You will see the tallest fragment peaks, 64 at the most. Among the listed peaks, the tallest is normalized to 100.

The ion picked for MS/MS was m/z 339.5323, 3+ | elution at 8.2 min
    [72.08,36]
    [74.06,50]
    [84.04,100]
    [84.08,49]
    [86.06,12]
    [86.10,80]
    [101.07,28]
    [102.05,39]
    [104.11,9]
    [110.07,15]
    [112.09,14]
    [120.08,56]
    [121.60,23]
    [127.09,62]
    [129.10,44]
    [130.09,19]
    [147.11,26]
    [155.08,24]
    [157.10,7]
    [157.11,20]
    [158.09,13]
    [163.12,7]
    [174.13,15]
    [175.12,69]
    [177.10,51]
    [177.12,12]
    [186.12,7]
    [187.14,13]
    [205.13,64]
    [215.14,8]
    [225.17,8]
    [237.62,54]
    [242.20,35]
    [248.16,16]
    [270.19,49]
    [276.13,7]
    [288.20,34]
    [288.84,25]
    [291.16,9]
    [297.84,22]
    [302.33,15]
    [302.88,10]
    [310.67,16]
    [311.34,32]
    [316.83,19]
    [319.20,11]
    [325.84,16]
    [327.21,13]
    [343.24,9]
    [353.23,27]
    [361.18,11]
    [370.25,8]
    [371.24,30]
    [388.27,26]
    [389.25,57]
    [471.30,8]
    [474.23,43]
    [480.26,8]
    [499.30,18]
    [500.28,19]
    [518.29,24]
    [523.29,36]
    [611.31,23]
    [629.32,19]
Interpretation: RITQETIR (confident)
Modifications: none | Formula: C42H77N15O14 | Calculated monoisotopic mass: 1015.5774 Da | Error: -2.3 ppm | Share of listed intensity explained: 49% | Bond coverage: 6 of 7 | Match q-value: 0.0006 | Protein: Titin (Ttn, A2ASS6) | Position in protein: 550-557 | Measured neutral mass: 1015.575 Da | Stretches of unproven order: R1-I2
Peak assignments:
    [72.08,36] (none)
    [74.06,50] (immonium T)
    [84.04,100] (immonium E-18)
    [84.08,49] (none)
    [86.06,12] (none)
    [86.10,80] (immonium L/I)
    [101.07,28] (immonium Q)
    [102.05,39] (immonium E)
    [104.11,9] (none)
    [110.07,15] (none)
    [112.09,14] (immonium R-17)
    [120.08,56] (none)
    [121.60,23] (none)
    [127.09,62] (b2-17(2+))
    [129.10,44] (none)
    [130.09,19] (none)
    [147.11,26] (none)
    [155.08,24] (none)
    [157.10,7] (none)
    [157.11,20] (y1-18)
    [158.09,13] (y1-17)
    [163.12,7] (none)
    [174.13,15] (none)
    [175.12,69] (y1)
    [177.10,51] (none)
    [177.12,12] (b3-18(2+))
    [186.12,7] (b3(2+))
    [187.14,13] (none)
    [205.13,64] (none)
    [215.14,8] (none)
    [225.17,8] (none)
    [237.62,54] (none)
    [242.20,35] (a2)
    [248.16,16] (none)
    [270.19,49] (b2)
    [276.13,7] (none)
    [288.20,34] (y2)
    [288.84,25] (none)
    [291.16,9] (none)
    [297.84,22] (none)
    [302.33,15] (none)
    [302.88,10] (none)
    [310.67,16] (none)
    [311.34,32] (none)
    [316.83,19] (none)
    [319.20,11] (none)
    [325.84,16] (none)
    [327.21,13] (none)
    [343.24,9] (a3)
    [353.23,27] (b3-18)
    [361.18,11] (none)
    [370.25,8] (none)
    [371.24,30] (b3)
    [388.27,26] (none)
    [389.25,57] (y3)
    [471.30,8] (a4)
    [474.23,43] (none)
    [480.26,8] (none)
    [499.30,18] (b4)
    [500.28,19] (y4-18)
    [518.29,24] (y4)
    [523.29,36] (none)
    [611.31,23] (b5-17)
    [629.32,19] (y5-17)

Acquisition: Species of origin: Mus musculus. Sample details: genotype: wild type; treatment: anti-DBT antibody pull-down. Digestion: trypsin. Recorded with HCD fragmentation (instrument: Q Exactive).